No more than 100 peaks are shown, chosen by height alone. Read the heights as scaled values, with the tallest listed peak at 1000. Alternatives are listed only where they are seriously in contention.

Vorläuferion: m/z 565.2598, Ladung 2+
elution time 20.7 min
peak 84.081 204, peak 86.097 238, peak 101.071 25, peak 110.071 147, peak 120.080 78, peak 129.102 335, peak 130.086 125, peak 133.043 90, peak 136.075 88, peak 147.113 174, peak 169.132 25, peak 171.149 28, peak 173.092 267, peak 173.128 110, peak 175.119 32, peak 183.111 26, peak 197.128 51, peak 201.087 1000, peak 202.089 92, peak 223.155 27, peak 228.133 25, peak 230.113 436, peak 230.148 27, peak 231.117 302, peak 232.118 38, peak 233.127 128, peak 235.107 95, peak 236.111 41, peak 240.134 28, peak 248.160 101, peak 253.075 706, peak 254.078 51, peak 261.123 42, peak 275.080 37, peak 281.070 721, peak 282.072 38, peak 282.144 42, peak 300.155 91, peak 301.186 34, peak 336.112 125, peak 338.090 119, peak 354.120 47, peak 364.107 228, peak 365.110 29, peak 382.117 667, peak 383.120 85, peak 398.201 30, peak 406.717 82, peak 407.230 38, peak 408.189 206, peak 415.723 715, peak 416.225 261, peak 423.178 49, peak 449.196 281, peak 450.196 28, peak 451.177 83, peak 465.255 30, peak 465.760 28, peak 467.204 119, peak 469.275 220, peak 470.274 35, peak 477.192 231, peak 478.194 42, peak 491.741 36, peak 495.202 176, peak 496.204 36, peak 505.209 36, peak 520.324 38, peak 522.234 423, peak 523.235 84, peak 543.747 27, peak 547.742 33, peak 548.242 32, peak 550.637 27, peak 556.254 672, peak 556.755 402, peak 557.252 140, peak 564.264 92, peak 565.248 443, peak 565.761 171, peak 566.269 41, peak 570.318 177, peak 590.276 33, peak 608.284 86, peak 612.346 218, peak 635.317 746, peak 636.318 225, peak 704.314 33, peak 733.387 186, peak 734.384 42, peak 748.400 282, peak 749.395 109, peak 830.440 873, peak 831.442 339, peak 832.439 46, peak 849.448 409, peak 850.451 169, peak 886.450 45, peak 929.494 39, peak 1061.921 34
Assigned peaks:
635.32	y(5)+
281.07	b(2)+
253.08	a(2)+
556.25	precursor-H2O++
382.12	b(3)+
522.23	y(4)+
849.45	y(7)+
556.76	precursor-H2O++ 13C
129.10	y(1)-H2O+
748.40	y(6)+
86.10	L/I immonium
477.19	b(4)-H2O+
364.11	b(3)-H2O+
636.32	y(5)+ 13C
408.19	y(3)+
84.08	K-NH3 immonium
495.20	b(4)+
147.11	y(1)+
850.45	y(7)+ 13C
110.07	H immonium
557.25	precursor-H2O++ 13C2
130.09	y(1)-NH3+
467.20	a(4)+
248.16	y(2)+
133.04	C(cam) immonium
608.28	b(5)+
383.12	b(3)+ 13C
523.24	y(4)+ 13C
254.08	a(2)+ 13C
354.12	a(3)+
478.19	b(4)-H2O+ 13C
282.07	b(2)+ 13C
275.08	internal-NC(+57.02)
505.21	y(4)-NH3+
496.20	b(4)+ 13C
704.31	b(6)-H2O+
590.28	b(5)-H2O+
365.11	b(3)-H2O+ 13C
230.15	y(2)-H2O+
228.13	internal-LN
What it could be:
1) C(+39.99)HTILNC(+57.02)TK | 75%
2) other | 25%
Observed mass: 1128.505 Da

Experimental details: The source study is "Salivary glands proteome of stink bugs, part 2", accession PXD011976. The material is from Nezara viridula. Experimental condition: material: salivary glands; sex and stage: mature female; extract: soluble protein extract, trypsin digest. Digestion of the proteins employed trypsin. Source instrument: Q Exactive Plus.